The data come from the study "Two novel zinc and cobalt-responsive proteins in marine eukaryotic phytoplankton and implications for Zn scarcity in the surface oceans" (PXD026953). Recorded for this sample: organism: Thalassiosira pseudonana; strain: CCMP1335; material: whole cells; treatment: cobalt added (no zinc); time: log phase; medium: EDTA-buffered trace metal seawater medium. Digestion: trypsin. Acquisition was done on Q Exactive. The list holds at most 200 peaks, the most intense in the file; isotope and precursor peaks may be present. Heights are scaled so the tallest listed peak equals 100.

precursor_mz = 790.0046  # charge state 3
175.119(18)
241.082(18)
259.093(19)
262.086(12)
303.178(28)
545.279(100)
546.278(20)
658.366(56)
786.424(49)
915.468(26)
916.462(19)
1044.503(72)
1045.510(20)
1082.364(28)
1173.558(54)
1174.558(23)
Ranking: {"TC(+57.02)EGM(+15.99)TEEQIEEEQLNQQR": 0.99}
Modified residues: carbamidomethylation on C2 and oxidation on M5; Calculated monoisotopic mass: 2366.9955 Da; Share of listed intensity explained: 92%; Bond coverage: 9 of 18; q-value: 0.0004
Peak annotations:
y1 175.119
y2 303.178
y4 545.279
y5 658.366
y6 786.424
y7 915.468
y8 1044.503
y9 1173.558
b2 262.086
EE-H2O internal 241.082
EE internal 259.093
y4 isotope 546.278
y8 isotope 1045.510
y9 isotope 1174.558